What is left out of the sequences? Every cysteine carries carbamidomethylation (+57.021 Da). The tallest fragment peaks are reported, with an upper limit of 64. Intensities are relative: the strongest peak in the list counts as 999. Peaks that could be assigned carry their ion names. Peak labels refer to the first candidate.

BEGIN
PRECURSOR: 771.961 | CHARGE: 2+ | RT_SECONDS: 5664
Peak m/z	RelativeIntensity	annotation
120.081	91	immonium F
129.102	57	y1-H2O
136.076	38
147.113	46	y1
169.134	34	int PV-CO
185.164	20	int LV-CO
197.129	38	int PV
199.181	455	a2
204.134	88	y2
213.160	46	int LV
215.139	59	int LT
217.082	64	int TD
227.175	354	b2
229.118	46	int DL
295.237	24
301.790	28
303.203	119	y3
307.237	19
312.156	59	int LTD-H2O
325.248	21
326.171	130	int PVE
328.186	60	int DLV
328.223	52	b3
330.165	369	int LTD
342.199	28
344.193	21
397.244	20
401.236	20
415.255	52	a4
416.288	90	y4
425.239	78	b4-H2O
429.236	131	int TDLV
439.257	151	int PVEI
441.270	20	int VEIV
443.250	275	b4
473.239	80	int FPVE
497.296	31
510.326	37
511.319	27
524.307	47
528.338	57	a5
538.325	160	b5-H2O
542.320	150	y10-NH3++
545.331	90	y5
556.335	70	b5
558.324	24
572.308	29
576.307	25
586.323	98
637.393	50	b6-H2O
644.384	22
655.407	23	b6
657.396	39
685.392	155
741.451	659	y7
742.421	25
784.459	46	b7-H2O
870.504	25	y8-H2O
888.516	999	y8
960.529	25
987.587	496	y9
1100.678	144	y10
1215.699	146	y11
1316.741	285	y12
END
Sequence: ILTDLVFPVEIVGK
Certainty: 0.99
Molecular formula: C74H123N15O20; Theoretical neutral mass: 1541.9069 Da; Share of listed intensity explained: 89%; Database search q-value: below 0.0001; Source protein: 40S ribosomal protein S7 (SMACR_06672, A0A8S8ZP33); Organism: Sordaria macrospora; Measured neutral mass: 1541.907 Da; Peptide ends: one end was not made by the enzyme; Order not fixed by the main ion series: P8-V9

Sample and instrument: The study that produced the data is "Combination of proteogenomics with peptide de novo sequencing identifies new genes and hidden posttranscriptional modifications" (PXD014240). The sample material stems from Sordaria macrospora. Sample conditions: strain: R19027 (wild type); genotype: wild type; genome: PRJNA391581; material: mycelium; time: 7 days; medium: BMM liquid medium; method: trypsin digestion, pH 8. Protein digestion was performed with trypsin.